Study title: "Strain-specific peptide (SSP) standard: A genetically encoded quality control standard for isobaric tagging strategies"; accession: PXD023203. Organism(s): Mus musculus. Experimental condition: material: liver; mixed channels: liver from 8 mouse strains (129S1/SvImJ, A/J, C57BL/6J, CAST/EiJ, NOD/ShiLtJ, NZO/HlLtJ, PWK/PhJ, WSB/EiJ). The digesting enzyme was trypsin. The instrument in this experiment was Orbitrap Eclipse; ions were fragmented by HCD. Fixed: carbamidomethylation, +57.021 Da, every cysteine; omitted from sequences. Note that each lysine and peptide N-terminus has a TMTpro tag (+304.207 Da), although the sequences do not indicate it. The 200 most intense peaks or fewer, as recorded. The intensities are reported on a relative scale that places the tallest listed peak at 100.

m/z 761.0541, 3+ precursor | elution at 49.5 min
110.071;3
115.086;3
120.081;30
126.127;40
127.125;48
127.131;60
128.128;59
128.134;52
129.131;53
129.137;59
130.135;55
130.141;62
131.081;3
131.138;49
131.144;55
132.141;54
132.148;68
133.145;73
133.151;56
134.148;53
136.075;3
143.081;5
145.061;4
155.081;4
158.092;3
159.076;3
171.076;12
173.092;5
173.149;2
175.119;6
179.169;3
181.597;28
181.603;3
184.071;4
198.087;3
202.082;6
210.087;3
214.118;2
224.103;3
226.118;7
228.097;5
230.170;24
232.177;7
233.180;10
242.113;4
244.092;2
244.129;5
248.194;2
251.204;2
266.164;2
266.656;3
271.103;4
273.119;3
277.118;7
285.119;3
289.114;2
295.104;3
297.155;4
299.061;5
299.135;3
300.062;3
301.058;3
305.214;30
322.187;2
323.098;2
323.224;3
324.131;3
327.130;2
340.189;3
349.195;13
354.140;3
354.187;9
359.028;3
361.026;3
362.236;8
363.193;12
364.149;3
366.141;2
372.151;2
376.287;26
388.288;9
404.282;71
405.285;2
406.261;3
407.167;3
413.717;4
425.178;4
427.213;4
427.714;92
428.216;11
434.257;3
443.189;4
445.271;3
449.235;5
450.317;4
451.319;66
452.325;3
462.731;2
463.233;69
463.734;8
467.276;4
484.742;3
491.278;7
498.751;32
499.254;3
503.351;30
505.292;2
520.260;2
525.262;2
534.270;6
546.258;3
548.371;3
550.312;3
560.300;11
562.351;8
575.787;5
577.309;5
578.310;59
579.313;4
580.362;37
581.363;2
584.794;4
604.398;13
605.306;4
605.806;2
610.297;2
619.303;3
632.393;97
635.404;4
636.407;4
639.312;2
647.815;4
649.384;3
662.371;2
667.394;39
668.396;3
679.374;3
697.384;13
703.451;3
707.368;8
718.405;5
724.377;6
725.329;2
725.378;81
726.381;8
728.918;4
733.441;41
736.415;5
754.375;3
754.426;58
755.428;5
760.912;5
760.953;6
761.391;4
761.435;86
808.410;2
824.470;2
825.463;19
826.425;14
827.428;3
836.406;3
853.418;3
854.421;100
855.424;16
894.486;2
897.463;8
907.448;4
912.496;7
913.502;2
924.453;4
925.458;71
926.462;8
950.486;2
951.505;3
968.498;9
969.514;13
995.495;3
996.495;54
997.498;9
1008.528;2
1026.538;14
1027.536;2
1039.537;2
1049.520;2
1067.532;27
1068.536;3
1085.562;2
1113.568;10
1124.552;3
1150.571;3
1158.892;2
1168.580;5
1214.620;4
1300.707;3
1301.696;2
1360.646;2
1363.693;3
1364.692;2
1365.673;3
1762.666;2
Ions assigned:
  451.319 y1 +K
  580.362 y2 +E
  667.394 y3 +S
  754.426 y4 +S
  825.463 y5 +A
  912.496 y6 +S
  969.514 y7 +G
  1026.538 y8 +G
  1113.568 y9 +S
  1214.620 y10 +T
  362.236 b1 +G
  491.278 b2 +T[+27.9949]
  578.310 b3 +S
  725.378 b4 +F
  854.421 b5 +E
  925.458 b6 +A
  996.495 b7 +A
  1067.532 b8 +A
  1168.580 b9 +T
  562.351 y2-H2O
  649.384 y3-H2O
  736.415 y4-H2O
  894.486 y6-H2O
  951.505 y7-H2O
  1008.528 y8-H2O
  560.300 b3-H2O
  707.368 b4-H2O
  836.406 b5-H2O
  907.448 b6-H2O
  1049.520 b8-H2O
  1150.571 b9-H2O
  550.312 a3
  697.384 a4
  826.425 a5
  897.463 a6
  968.498 a7
  1039.537 a8
  115.086 AA-CO internal
  131.081 SA-CO internal
  143.081 AA internal
  145.061 SG internal
  155.081 AT-H2O internal
  159.076 SA internal
  173.092 AT internal
  184.071 SGG-H2O internal
  202.082 SGG internal
  214.118 AAA internal
  226.118 AAT-H2O internal
  244.129 AAT internal
  273.119 GGSA internal
  277.118 FE internal
  289.114 SGGS internal
  364.149 T[+27.9949]SF internal
  120.081 Imm-F
  305.214 whole tag
  126.127 tag reporter
  127.125 tag reporter
  127.131 tag reporter
  128.128 tag reporter
  128.134 tag reporter
  129.131 tag reporter
  129.137 tag reporter
  130.135 tag reporter
  130.141 tag reporter
  131.138 tag reporter
  131.144 tag reporter
  132.141 tag reporter
  132.148 tag reporter
  133.145 tag reporter
  133.151 tag reporter
  134.148 tag reporter
  452.325 y1+i
  579.313 b3+i
  581.363 y2+i
  668.396 y3+i
  726.381 b4+i
  755.428 y4+i
  827.428 a5+i
  855.424 b5+i
  913.502 y6+i
  926.462 b6+i
  997.498 b7+i
  1027.536 y8+i
  1068.536 b8+i
Candidate peptides: {"GT[+27.9949]SFEAAATSGGSASSEK": "85%"}
Modifications: formylation on T2
Molecular formula: C83[13C]14H155N21[15N]4O37
Precursor error: +1.7 ppm
Intensity explained: 65%
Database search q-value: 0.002
Species: Mus musculus
Stretches of unproven order: none